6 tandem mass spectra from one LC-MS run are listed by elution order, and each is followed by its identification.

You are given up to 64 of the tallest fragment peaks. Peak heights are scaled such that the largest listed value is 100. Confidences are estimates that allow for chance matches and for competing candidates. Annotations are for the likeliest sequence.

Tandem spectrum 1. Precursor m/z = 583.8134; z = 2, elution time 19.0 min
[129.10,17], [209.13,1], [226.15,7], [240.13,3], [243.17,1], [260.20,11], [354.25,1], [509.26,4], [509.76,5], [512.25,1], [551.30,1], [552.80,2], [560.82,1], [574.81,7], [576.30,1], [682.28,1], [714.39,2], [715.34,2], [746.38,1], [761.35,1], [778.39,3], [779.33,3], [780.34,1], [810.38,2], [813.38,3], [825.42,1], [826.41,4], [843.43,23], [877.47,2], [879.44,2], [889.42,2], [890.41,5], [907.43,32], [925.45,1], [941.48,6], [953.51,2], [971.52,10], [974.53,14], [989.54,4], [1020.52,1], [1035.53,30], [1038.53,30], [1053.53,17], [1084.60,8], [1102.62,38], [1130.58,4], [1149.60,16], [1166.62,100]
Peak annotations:
209.13 → b2-NH3
226.15 → b2
243.17 → y2-NH3
260.20 → y2
354.25 → b3
509.26 → b8-H2O^2+
509.76 → b8-NH3^2+
574.81 → p-H2O^2+
714.39 → b6-CH4SO
778.39 → b6
813.38 → y6
843.43 → b7-CH4SO
877.47 → y7-CH4SO
889.42 → b7-H2O
890.41 → b7-NH3
907.43 → b7
941.48 → y7
974.53 → y8-CH4SO
1020.52 → y8-H2O
1035.53 → b8
1038.53 → y8
1166.62 → p
Best hit: KPKM[Oxidation]NYEKL (0.99)

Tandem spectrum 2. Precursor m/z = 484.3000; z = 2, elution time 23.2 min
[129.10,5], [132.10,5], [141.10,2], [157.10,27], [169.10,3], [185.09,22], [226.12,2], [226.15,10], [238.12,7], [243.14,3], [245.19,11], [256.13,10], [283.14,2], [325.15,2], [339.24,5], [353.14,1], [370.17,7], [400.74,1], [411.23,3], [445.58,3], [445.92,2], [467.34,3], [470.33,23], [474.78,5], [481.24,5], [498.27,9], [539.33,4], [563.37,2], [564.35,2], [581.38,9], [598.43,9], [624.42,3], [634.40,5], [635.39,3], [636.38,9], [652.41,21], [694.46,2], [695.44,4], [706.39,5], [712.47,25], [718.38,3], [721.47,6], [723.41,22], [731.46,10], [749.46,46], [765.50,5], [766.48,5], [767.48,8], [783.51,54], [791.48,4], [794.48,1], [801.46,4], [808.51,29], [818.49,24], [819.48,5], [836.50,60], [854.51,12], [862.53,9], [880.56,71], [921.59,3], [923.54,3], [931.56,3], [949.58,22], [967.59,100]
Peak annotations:
132.10 → y1
141.10 → internal PA-CO
157.10 → a2
169.10 → internal PA
185.09 → b2
226.15 → internal KP
238.12 → b3-H2O
243.14 → internal NK
245.19 → y2
256.13 → b3
283.14 → internal PAN
339.24 → internal PKI
353.14 → b4-NH3
370.17 → b4
411.23 → internal PANK
467.34 → internal KPKI
470.33 → y4
481.24 → b5-NH3
498.27 → b5
598.43 → y5
636.38 → internal PANKPK
695.44 → y6-NH3
706.39 → b7-NH3
712.47 → y6
723.41 → b7
766.48 → y7-NH3
783.51 → y7
808.51 → a8
818.49 → b8-H2O
819.48 → b8-NH3
836.50 → b8
880.56 → y8
967.59 → p
Best hit: SPANKPKIL (0.99)

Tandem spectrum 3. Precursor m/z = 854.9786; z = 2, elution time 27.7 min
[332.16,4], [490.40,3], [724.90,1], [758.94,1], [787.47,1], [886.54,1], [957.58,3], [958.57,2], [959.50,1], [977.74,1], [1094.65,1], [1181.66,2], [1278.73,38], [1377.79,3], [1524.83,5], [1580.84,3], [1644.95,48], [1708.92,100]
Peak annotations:
332.16 → b3
724.90 → b14^2+
787.47 → y8
886.54 → y9
957.58 → y10
1094.65 → y11
1278.73 → y13
1377.79 → y14
1524.83 → y15
Best hit: LAM[Oxidation]VPSHAVVARTVGGK (0.99)

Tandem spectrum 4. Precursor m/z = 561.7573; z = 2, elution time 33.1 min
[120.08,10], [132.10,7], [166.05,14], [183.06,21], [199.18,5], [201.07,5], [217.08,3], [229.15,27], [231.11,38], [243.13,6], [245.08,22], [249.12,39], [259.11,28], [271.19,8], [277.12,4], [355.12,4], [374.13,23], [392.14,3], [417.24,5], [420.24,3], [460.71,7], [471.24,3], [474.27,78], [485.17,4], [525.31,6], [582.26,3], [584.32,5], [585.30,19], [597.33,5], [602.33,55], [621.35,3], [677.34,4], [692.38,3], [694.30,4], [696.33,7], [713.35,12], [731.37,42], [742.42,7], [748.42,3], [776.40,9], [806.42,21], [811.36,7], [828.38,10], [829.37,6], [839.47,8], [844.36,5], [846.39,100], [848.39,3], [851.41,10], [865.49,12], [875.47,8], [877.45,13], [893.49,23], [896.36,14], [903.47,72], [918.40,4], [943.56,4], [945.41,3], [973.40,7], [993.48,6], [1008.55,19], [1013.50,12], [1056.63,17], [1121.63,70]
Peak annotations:
132.10 → y1
217.08 → internal DE-CO
243.13 → y2-H2O
245.08 → internal DE
249.12 → a2
259.11 → b2-H2O
277.12 → b2
374.13 → b3-H2O
392.14 → b3
417.24 → y3
474.27 → y4
584.32 → y5-H2O
585.30 → y5-NH3
602.33 → y5
713.35 → y6-H2O
731.37 → y6
828.38 → y7-H2O
829.37 → y7-NH3
844.36 → b7-H2O
846.39 → y7
973.40 → b8-H2O
Best hit: EFDEQGREL (0.99)

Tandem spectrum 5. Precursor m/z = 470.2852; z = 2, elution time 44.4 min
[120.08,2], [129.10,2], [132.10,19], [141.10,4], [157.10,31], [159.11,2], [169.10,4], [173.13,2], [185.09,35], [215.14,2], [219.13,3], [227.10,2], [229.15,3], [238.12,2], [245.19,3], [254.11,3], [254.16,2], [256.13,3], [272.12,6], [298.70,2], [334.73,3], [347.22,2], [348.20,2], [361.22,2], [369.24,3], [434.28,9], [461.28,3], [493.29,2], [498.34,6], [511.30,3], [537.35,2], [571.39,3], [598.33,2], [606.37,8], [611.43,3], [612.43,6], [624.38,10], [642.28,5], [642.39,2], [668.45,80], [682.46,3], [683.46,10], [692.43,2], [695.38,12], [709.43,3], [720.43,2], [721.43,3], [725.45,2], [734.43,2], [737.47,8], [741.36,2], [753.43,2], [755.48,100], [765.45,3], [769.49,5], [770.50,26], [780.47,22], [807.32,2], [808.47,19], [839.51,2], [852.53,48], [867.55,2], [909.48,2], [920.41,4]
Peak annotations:
132.10 → y1
157.10 → a2
185.09 → b2
245.19 → y2
254.11 → b3-H2O
254.16 → internal PR
272.12 → b3
334.73 → y6^2+
348.20 → b7^2+
369.24 → y7-H2O^2+
461.28 → p-H2O^2+
537.35 → internal PRLGL
571.39 → y5
668.45 → y6
695.38 → b7
737.47 → y7-H2O
755.48 → y7
780.47 → a8
808.47 → b8
852.53 → y8
Best hit: SPSPRLGLL (0.99)
Apparently also in the isolation window: APSALLRPL (2+), giving b2 169.10, y2 229.15, b3 256.13, y4 498.34, y5 611.43, y6 682.46, b7 709.43, y7 769.49

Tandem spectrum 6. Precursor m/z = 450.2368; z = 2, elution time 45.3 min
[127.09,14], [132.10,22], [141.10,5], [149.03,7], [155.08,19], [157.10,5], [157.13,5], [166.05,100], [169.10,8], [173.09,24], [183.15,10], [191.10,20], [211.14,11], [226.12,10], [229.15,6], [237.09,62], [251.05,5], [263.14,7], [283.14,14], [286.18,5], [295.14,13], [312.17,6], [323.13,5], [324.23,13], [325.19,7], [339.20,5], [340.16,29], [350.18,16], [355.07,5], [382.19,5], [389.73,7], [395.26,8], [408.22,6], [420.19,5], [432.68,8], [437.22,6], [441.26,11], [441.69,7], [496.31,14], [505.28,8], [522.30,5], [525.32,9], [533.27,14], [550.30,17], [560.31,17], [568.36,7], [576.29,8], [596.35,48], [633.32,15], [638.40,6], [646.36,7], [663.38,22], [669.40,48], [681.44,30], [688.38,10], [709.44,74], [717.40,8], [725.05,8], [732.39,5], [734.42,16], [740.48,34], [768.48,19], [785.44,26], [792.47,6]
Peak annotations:
127.09 → a2
155.08 → b2
166.05 → y1
173.09 → y2-CH4SO
226.12 → b3
237.09 → y2
283.14 → internal PAN
286.18 → y3-CH4SO
312.17 → a4
323.13 → b4-NH3
324.23 → internal PIL
325.19 → internal NPI
340.16 → b4
350.18 → y3
395.26 → internal PILA
420.19 → b5-NH3
437.22 → b5
496.31 → y5-CH4SO
522.30 → a6
533.27 → b6-NH3
550.30 → b6
560.31 → y5
646.36 → b7-NH3
663.38 → b7
717.40 → b8-NH3
734.42 → b8
Best hit: GPANPILAM[Oxidation] (0.99)

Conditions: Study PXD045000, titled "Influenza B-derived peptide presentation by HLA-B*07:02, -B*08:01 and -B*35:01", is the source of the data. Taxonomy: Homo sapiens. No protease step here; the peptides were measured undigested. Note that the instrument was Q Exactive.